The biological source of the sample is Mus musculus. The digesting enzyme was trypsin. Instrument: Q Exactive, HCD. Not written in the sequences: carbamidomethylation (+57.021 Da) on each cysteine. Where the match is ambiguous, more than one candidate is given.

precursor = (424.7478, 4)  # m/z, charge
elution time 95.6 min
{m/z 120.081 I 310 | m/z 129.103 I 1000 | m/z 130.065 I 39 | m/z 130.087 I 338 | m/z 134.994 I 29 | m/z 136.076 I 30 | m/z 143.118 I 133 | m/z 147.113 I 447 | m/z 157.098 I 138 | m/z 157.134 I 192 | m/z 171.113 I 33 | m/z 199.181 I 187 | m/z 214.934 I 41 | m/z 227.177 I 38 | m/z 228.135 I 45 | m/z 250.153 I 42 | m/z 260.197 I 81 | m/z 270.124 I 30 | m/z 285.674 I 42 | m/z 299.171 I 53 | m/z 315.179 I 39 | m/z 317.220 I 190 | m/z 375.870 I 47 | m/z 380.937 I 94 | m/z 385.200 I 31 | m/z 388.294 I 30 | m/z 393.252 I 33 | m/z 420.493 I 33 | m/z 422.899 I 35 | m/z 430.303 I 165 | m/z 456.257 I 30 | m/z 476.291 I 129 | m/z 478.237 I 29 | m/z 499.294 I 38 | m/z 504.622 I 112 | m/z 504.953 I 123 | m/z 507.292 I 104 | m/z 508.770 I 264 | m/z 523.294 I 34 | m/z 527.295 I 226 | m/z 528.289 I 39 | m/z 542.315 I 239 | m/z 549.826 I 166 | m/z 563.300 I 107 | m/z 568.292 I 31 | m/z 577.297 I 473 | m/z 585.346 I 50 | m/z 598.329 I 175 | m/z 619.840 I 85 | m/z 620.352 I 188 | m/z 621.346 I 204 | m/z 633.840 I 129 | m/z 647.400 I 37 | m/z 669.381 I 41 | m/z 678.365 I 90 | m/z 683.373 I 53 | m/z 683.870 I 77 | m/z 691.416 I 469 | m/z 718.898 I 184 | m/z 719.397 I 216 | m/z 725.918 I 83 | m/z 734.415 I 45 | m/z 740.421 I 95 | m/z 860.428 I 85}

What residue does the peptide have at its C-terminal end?
K (lysine).

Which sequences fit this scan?
AIRGEAFDRHLLGLK - 0.99

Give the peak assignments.
147.113 y1
260.197 y2
317.220 y3
430.303 y4
476.291 y8 2+
549.826 y9 2+
585.346 y10 2+
504.622 y13 3+
542.315 y14 3+
527.295 b5
598.329 b6
860.428 b8
508.770 b9 2+
577.297 b10 2+
385.200 b10 3+
633.840 b11 2+
422.899 b11 3+
718.898 b13 2+
129.103 y1-H2O
130.087 y1-NH3
568.292 b10-H2O 2+
157.134 a2
420.493 precursor-NH3 4+
143.118 internal-LG-CO
171.113 internal-LG
199.181 internal-LL-CO
227.177 internal-LL
456.257 internal-IRGE
120.081 immonium F
504.953 y13 3+ iso1
719.397 b13 2+ iso1

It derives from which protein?
Carnitine O-acetyltransferase (Crat, P47934), residues 510 to 524.

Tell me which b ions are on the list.
b5, b6, b8, b9, b10, b11 and b13.